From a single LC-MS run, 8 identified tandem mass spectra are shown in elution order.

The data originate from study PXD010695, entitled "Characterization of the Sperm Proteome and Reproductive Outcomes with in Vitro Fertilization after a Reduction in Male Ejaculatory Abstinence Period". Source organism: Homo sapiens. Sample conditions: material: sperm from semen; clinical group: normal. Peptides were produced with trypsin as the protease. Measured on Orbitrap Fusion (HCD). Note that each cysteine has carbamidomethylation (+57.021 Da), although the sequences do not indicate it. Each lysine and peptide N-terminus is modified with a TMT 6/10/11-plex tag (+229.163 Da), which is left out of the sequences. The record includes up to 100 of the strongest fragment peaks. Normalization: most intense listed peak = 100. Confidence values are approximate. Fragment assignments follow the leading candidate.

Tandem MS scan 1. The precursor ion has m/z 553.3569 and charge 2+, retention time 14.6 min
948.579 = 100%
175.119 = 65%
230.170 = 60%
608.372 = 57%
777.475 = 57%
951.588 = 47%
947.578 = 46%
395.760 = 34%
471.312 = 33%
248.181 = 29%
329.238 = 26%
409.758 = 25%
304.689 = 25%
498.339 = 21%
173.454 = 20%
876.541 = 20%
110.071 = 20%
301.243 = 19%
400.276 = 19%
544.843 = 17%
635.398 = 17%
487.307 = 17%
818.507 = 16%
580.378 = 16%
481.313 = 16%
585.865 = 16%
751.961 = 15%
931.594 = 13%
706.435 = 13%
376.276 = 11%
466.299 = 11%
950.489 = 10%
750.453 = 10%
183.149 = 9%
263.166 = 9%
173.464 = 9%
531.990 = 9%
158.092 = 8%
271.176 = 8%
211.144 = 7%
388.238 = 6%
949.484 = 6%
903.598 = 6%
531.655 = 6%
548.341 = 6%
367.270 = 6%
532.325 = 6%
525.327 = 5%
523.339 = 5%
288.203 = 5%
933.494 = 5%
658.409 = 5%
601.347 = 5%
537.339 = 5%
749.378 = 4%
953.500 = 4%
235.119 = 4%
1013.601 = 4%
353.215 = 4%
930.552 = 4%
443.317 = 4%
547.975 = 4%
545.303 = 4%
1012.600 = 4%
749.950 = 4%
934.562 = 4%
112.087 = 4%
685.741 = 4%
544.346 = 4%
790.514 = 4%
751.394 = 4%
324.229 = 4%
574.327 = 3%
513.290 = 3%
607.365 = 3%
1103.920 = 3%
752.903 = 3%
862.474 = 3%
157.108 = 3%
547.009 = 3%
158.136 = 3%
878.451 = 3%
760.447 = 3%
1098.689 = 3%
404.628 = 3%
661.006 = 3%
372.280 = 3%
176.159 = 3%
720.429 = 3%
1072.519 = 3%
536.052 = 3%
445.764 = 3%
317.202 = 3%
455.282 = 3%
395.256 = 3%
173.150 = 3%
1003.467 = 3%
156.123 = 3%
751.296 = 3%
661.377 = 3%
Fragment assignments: y(1) = 175.12, whole tag = 230.17, b(4) = 608.37, y(7) = 777.48, b(3) = 471.31, b(1) = 329.24, b(6)++ = 409.76, b(4)++ = 304.69, y(4) = 498.34, H immonium = 110.07, a(1) = 301.24, b(2) = 400.28, precursor-NH3++ = 544.84, y(5) = 635.40, b(6) = 818.51, a(4) = 580.38, y(4)-NH3 = 481.31, b(7) = 931.59, y(6) = 706.44, b(7)++ = 466.30, internal PI-CO = 183.15, y(1)-NH3 = 158.09, y(2)-NH3 = 271.18, internal PI = 211.14, a(7) = 903.60, y(2) = 288.20, internal HP = 235.12, b(5)++ = 353.22, a(3) = 443.32, R-NH3 immonium = 112.09, precursor-H2O++ = 544.35, a(6) = 790.51, internal PIL = 324.23, y(1)-H2O = 157.11, y(7)-NH3 = 760.45, a(2) = 372.28
Rank 1: VAAHPILR
Certainty: secure, 99%
Cleavages seen: 7 of 7

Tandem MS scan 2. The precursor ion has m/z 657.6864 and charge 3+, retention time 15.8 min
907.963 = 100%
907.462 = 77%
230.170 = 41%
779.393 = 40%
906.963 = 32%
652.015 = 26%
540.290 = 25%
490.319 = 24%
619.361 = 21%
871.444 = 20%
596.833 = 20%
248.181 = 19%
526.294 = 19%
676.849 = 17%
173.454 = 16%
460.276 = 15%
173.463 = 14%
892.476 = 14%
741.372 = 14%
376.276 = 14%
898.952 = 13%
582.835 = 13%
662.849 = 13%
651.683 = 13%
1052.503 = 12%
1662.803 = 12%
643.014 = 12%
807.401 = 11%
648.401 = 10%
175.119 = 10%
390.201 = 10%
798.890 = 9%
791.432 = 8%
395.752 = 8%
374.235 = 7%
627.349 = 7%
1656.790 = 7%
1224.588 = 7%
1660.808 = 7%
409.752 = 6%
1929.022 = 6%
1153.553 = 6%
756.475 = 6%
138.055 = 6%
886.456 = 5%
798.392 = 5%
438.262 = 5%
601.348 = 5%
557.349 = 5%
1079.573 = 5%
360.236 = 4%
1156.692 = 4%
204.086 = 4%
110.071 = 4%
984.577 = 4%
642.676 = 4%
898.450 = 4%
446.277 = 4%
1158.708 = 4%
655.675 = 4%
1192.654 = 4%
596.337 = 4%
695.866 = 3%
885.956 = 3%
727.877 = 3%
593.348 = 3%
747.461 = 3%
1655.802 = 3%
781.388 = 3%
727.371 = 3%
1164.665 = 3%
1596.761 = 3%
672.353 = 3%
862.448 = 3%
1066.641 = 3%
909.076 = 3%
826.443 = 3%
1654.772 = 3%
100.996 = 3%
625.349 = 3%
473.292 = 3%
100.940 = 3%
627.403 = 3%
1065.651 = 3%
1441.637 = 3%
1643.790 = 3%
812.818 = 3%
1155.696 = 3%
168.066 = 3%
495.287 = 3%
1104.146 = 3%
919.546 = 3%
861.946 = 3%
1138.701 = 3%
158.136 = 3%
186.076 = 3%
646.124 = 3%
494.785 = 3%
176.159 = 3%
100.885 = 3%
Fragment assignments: whole tag = 230.17, y(4) = 779.39, precursor-NH3+++ = 652.02, b(5)++ = 540.29, y(2) = 490.32, y(3) = 619.36, b(6)++ = 596.83, b(7)++ = 676.85, b(4)++ = 460.28, y(5) = 892.48, b(8)++ = 741.37, y(1) = 376.28, precursor-H2O+++ = 651.68, y(6) = 1052.50, b(1) = 390.20, b(9)++ isotope = 798.89, y(9)++ = 791.43, b(2)++ = 374.24, y(8) = 1224.59, b(3)++ = 409.75, y(7) = 1153.55, b(9)++ = 798.39, y(3)-H2O = 601.35, b(5) = 1079.57, b(6) = 1192.65, b(2) = 747.46, a(6) = 1164.67, y(2)-NH3 = 473.29, b(4) = 919.55
Rank 1: CKATCLCENK
Certainty: secure, 99%
Cleavages seen: 9 of 9

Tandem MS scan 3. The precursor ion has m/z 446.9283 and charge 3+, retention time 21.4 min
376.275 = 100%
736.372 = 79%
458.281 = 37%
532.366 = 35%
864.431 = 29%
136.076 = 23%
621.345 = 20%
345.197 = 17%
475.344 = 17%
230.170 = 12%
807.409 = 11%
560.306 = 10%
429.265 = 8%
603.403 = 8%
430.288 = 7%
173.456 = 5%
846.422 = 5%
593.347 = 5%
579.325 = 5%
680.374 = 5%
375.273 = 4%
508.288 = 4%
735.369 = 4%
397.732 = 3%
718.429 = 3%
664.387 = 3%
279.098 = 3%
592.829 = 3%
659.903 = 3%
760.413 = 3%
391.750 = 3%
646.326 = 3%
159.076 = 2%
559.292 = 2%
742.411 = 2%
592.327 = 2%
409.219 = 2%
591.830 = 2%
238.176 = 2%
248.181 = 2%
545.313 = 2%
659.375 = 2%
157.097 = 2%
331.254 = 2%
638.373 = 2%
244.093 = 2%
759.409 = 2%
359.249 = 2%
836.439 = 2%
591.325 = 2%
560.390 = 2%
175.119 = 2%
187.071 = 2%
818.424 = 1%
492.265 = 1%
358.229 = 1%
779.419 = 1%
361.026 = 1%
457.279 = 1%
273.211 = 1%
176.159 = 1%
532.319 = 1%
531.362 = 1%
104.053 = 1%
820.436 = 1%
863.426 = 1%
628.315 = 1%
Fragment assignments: y(1) = 376.28, b(4) = 736.37, b(2) = 458.28, y(3) = 532.37, b(6) = 864.43, Y immonium = 136.08, b(3) = 621.35, b(1) = 345.20, y(2) = 475.34, whole tag = 230.17, b(5) = 807.41, y(4) = 603.40, a(2) = 430.29, b(6)-H2O = 846.42, a(3) = 593.35, y(5) = 718.43, internal YD = 279.10, internal DA-CO = 159.08, y(2)++ = 238.18, internal GV = 157.10, internal DAG = 244.09, y(1)-NH3 = 359.25, a(6) = 836.44, internal DA = 187.07, a(5) = 779.42
Rank 1: DLYDAGVK
Certainty: secure, 99%
Cleavages seen: 7 of 7

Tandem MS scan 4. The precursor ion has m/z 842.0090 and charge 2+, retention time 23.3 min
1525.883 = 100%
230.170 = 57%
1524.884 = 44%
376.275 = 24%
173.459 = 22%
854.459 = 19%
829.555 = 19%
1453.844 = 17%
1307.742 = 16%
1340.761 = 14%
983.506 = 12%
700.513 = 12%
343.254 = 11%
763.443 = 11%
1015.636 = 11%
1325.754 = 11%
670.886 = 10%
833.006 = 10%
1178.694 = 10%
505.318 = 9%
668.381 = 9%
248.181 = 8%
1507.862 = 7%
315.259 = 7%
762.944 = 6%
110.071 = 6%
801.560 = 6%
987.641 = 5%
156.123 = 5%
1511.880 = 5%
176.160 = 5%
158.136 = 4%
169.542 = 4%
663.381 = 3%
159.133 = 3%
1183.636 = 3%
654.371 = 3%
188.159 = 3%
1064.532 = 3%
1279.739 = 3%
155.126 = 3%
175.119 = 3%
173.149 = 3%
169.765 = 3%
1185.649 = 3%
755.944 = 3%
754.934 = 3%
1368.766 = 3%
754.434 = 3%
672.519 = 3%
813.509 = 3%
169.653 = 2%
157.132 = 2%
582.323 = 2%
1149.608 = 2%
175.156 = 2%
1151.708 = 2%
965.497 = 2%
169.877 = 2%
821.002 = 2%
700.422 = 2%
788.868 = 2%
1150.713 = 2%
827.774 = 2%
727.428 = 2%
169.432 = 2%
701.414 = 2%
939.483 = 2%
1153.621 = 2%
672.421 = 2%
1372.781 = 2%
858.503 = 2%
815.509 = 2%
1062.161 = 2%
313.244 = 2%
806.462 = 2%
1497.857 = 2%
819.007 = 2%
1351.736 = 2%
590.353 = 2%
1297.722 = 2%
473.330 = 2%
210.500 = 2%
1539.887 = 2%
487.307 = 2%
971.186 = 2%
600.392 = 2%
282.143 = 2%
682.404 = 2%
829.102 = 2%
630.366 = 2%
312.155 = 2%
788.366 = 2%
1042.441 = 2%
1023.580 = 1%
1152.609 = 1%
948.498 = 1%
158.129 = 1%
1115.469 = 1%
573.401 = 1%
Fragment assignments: whole tag = 230.17, y(1) = 376.28, y(4) = 854.46, b(3) = 829.56, b(6) = 1307.74, y(6) = 1340.76, y(5) = 983.51, b(2) = 700.51, b(1) = 343.25, b(4) = 1015.64, y(6)++ = 670.89, precursor-H2O++ = 833.01, b(5) = 1178.69, y(2) = 505.32, y(3) = 668.38, a(1) = 315.26, a(3) = 801.56, a(4) = 987.64, b(6)++ = 654.37, a(6) = 1279.74, a(2) = 672.52, y(5)-H2O = 965.50, y(2)-H2O = 487.31
Rank 1: IKEWYEK
Certainty: secure, 99%
Cleavages seen: 6 of 6

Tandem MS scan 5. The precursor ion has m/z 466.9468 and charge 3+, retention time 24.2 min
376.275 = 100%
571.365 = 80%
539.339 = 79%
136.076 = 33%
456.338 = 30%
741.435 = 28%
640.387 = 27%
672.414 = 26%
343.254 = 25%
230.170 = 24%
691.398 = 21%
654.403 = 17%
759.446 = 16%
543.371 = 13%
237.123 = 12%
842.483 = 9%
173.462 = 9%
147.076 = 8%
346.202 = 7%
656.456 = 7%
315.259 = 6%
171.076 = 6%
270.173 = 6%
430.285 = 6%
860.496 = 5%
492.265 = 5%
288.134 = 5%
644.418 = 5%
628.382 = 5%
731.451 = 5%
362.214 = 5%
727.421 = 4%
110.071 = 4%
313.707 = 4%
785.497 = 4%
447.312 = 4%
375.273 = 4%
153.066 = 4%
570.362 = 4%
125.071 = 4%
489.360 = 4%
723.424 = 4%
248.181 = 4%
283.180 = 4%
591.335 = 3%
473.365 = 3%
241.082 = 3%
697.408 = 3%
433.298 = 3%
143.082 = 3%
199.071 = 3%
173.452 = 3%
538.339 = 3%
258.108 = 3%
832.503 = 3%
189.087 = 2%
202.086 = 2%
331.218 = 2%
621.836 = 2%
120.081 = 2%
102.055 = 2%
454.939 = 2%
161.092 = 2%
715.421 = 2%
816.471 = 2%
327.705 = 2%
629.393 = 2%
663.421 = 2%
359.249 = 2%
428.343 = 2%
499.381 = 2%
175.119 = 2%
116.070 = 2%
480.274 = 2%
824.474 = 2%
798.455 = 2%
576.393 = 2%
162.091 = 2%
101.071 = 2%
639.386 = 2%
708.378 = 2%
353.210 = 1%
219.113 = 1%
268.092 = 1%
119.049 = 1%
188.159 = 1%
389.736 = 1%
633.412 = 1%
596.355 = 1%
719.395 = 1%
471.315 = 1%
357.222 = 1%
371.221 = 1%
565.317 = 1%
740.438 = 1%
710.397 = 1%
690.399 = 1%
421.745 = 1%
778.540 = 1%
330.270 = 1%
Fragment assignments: y(1) = 376.28, b(3) = 571.37, y(2) = 539.34, Y immonium = 136.08, b(2) = 456.34, b(5)-H2O = 741.44, y(3) = 640.39, b(4) = 672.41, b(1) = 343.25, whole tag = 230.17, b(4)-H2O = 654.40, b(5) = 759.45, a(3) = 543.37, b(6)-H2O = 842.48, a(1) = 315.26, internal TS-H2O = 171.08, y(2)++ = 270.17, b(6) = 860.50, a(4) = 644.42, a(5) = 731.45, y(4) = 727.42, a(6) = 832.50, internal TS = 189.09, internal TS-CO = 161.09, y(1)-NH3 = 359.25, a(2) = 428.34, y(4)-NH3 = 710.40
Rank 1: LLDTSTYK
Certainty: secure, 99%
Cleavages seen: 7 of 7

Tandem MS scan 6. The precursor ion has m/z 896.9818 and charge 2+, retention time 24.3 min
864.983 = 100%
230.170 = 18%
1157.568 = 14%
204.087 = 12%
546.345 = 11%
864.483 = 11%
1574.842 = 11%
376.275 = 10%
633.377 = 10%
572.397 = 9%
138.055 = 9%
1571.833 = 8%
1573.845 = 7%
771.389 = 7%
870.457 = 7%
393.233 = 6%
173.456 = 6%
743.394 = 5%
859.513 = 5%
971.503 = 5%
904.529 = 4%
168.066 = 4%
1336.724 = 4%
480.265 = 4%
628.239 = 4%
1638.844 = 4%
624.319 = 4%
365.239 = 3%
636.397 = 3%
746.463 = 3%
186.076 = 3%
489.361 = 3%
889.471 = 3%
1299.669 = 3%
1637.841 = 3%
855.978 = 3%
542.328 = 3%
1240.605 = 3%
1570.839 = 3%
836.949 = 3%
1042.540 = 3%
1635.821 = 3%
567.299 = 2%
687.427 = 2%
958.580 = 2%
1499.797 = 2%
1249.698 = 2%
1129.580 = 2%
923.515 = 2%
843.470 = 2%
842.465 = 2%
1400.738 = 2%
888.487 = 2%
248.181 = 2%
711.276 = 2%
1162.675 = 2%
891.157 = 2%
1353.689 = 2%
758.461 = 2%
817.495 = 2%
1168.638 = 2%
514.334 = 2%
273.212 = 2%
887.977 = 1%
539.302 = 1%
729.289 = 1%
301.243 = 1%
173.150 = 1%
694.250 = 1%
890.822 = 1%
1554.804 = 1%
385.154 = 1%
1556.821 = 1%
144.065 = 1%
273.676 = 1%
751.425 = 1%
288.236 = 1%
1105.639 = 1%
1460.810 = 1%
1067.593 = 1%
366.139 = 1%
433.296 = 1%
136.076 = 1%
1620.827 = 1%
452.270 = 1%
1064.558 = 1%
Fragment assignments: precursor-CH4SO++ = 864.98, whole tag = 230.17, b(9) = 1157.57, y(1) = 376.28, y(3)-CH4SO = 572.40, b(5) = 771.39, b(6) = 870.46, b(1) = 393.23, a(5) = 743.39, y(6)-CH4SO = 859.51, b(7) = 971.50, y(11)-CH4SO = 1336.72, b(2) = 480.27, b(4) = 624.32, a(1) = 365.24, y(3) = 636.40, y(2) = 489.36, b(10)-CH4SO = 1240.61, b(8) = 1042.54, b(3) = 567.30, y(4)-CH4SO = 687.43, y(7)-CH4SO = 958.58, y(10)-CH4SO = 1249.70, a(9) = 1129.58, y(6) = 923.52, a(6) isotope = 843.47, a(6) = 842.47, y(11) = 1400.74, precursor-H2O++ isotope = 888.49, y(9)-CH4SO = 1162.68, b(11)-CH4SO = 1353.69, y(5)-CH4SO = 758.46, precursor-H2O++ = 887.98, a(3) = 539.30, y(4) = 751.43, Y immonium = 136.08, a(2) = 452.27
Rank 1: YSSGFVTADM[Oxidation]IK
Certainty: secure, 99%
Cleavages seen: 11 of 11

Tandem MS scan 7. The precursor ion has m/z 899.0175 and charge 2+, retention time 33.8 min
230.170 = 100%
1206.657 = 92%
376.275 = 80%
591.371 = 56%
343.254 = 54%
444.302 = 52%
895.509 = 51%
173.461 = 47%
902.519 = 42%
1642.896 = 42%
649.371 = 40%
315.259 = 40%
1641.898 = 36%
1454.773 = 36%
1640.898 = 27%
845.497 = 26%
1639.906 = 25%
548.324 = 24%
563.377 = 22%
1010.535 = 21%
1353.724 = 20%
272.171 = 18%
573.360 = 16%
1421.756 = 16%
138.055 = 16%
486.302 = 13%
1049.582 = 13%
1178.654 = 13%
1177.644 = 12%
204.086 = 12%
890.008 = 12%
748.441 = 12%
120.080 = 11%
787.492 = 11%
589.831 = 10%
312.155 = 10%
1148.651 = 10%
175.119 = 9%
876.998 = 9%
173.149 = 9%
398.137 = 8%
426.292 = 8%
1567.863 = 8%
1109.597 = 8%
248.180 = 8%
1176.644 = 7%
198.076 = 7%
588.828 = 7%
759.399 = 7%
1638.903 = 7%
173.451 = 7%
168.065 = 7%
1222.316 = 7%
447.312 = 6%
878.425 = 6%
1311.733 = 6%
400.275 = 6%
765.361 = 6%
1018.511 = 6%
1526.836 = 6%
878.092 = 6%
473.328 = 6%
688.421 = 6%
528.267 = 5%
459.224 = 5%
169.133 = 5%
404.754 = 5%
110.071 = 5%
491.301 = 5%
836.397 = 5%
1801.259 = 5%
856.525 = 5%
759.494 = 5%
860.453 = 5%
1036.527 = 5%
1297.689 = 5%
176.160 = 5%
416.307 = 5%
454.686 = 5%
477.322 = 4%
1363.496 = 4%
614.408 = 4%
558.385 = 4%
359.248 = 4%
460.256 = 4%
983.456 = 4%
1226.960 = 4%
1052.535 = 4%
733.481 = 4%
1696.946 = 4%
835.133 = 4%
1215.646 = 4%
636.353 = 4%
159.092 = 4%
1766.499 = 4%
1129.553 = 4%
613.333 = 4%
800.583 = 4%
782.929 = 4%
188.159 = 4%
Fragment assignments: whole tag = 230.17, y(9) = 1206.66, y(1) = 376.28, b(3) = 591.37, b(1) = 343.25, b(2) = 444.30, y(6) = 895.51, b(6) = 902.52, y(4) = 649.37, a(1) = 315.26, y(11) = 1454.77, y(3) = 548.32, a(3) = 563.38, y(7) = 1010.54, y(10) = 1353.72, b(3)-H2O = 573.36, b(11) = 1421.76, b(7) = 1049.58, precursor-H2O++ = 890.01, y(5) = 748.44, F immonium = 120.08, b(5) = 787.49, internal PVD = 312.16, b(8) = 1148.65, b(2)-H2O = 426.29, y(8) = 1109.60, b(4) = 688.42, internal FPVD = 459.22, y(2) = 491.30, a(5) = 759.49, a(2) = 416.31, y(1)-NH3 = 359.25
Rank 1: ITFPVDFVTGDK
Certainty: secure, 99%
Cleavages seen: 11 of 11

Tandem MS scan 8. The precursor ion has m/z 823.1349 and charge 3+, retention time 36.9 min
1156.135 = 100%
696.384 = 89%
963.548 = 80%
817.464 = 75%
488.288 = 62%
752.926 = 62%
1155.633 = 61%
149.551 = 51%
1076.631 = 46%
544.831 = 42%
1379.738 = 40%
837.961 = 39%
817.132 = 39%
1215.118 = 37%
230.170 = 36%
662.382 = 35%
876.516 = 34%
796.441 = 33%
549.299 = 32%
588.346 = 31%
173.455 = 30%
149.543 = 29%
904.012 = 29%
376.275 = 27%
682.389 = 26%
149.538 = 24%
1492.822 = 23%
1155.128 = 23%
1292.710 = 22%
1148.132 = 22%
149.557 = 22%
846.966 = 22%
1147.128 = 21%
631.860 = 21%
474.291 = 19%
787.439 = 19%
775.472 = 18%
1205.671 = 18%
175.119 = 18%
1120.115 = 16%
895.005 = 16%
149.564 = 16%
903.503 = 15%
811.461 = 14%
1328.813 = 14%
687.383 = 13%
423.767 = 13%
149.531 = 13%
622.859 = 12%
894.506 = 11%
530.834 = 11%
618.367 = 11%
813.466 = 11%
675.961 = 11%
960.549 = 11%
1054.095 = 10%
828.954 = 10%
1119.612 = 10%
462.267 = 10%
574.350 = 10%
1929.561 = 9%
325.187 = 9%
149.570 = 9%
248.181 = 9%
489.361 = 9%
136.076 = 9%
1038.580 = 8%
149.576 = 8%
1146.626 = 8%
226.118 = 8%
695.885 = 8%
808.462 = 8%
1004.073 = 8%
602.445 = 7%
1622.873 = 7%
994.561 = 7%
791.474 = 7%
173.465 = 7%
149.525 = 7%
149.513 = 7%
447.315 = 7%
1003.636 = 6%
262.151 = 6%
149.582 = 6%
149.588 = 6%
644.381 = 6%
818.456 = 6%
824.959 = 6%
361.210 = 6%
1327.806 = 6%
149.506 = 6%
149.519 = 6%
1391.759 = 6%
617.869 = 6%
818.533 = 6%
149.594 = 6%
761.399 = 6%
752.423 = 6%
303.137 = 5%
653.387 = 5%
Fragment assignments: b(8)++ = 696.38, y(9) = 963.55, precursor-NH3+++ = 817.46, b(4)++ = 488.29, b(9)++ = 752.93, y(10) = 1076.63, b(5)++ = 544.83, y(13) = 1379.74, b(11)-H2O++ = 837.96, precursor-H2O+++ = 817.13, whole tag = 230.17, y(6) = 662.38, y(8) = 876.52, b(10)++ = 796.44, y(5) = 549.30, b(6)++ = 588.35, b(12)++ isotope = 904.01, y(14) = 1492.82, y(12) = 1292.71, b(11)++ = 846.97, b(7)++ = 631.86, b(10)-H2O++ = 787.44, y(7) = 775.47, y(11) = 1205.67, y(1) = 175.12, b(12)-H2O++ isotope = 895.01, b(12)++ = 903.50, b(8)-H2O++ = 687.38, b(3)++ = 423.77, b(7)-H2O++ = 622.86, b(12)-H2O++ = 894.51, y(17)++ = 1054.10, y(4) = 462.27, b(14)-H2O++ = 994.56, y(2) = 262.15, b(1) = 361.21, b(8) = 1391.76, a(3) = 818.53
Rank 1: MKQELSSELSTLLSSLSR
Certainty: secure, 99%
Cleavages seen: 15 of 17